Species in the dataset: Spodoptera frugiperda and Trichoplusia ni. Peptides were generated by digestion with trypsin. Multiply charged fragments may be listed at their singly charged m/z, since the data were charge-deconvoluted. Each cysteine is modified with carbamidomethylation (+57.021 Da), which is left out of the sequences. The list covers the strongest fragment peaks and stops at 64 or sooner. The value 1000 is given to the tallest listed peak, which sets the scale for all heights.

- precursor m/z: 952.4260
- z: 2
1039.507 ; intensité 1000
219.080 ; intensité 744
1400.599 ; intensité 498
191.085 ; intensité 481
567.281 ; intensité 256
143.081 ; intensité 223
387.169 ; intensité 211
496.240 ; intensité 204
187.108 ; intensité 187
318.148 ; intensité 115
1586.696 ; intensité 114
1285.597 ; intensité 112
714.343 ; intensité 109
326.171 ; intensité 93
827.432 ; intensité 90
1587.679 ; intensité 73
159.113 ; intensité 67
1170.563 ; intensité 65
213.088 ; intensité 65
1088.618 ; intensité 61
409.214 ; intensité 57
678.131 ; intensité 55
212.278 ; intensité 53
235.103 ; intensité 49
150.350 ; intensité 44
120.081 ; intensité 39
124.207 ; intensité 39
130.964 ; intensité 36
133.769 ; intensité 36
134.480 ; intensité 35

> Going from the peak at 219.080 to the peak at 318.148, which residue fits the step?
Observed difference: 99.068. Matching residue: valine (V). Residue mass: 99.068.

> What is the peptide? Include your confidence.
1) SMVSVDDMPDLFASFDK (prob. 99%)

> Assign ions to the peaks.
120.081 imm F
159.113 int. VS-CO
187.108 int. VS
191.085 a2
213.088 int. PD
219.080 b2
318.148 b3
326.171 int. PDL
387.169 b4-H2O
409.214 y3
496.240 y4
567.281 y5
714.343 y6
827.432 y7
1039.507 y9
1170.563 y10
1285.597 y11
1400.599 y12
1586.696 y14

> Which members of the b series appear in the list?
b2 and b3.

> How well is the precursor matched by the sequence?
The error is -0.3 ppm relative to the theoretical m/z of 952.4263.

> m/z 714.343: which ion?
Peak at m/z 714.343, assigned y6: the last 6 residues (FASFDK), charge 1+.

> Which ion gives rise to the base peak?
You are looking at y9 at m/z 1039.507, which corresponds to the last 9 residues (PDLFASFDK), charge 1+.